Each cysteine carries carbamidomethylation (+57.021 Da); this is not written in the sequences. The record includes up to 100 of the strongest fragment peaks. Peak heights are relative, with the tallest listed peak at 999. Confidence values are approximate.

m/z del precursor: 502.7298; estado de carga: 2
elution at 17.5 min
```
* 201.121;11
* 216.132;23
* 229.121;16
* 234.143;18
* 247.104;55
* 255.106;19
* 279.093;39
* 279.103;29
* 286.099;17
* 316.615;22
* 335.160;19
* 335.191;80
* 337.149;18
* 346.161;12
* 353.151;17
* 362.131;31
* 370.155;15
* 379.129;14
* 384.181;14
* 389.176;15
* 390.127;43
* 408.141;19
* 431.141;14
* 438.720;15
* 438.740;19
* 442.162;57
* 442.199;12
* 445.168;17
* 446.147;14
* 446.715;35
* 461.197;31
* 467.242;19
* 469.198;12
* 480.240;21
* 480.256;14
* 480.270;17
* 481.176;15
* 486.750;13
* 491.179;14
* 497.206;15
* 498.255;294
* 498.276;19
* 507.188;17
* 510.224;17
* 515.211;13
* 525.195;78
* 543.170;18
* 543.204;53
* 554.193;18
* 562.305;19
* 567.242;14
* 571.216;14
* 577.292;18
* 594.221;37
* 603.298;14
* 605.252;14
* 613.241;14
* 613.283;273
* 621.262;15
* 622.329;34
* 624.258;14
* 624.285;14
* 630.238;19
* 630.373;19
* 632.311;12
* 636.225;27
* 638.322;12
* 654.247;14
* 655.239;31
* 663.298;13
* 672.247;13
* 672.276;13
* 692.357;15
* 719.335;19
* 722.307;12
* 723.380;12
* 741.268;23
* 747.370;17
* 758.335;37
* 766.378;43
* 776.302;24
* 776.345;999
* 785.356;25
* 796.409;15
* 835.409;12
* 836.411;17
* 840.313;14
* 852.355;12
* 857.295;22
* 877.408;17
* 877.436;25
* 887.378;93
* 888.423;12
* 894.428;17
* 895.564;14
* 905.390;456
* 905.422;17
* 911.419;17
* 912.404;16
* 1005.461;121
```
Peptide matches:
  VEYDYTSK (prob. 0.99)
Chemical formula: C45H65N9O17 | Calculated monoisotopic mass: 1003.4498 Da | Precursor error: -4.8 ppm | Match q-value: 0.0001 | Protein: TonB-dependent receptor (CCNA_01042, A0A0H3C705) | Organism: Caulobacter vibrioides | Precursor neutral mass: 1003.445 Da
Peak assignments: 234.143 [y2], 335.191 [y3], 498.255 [y4], 613.283 [y5], 776.345 [y6], 905.390 [y7], 229.121 [b2], 216.132 [y2-H2O], 480.240 [y4-H2O], 758.335 [y6-H2O], 887.378 [y7-H2O], 201.121 [a2], 390.127 [int(EYD-H2O)], 408.141 [int(EYD)], 442.162 [int(YDY)], 543.204 [int(YDYT)]

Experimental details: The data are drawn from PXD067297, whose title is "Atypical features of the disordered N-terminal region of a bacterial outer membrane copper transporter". Biological source: Caulobacter vibrioides NA1000. Enzyme: trypsin. For these measurements the instrument was timsTOF Pro.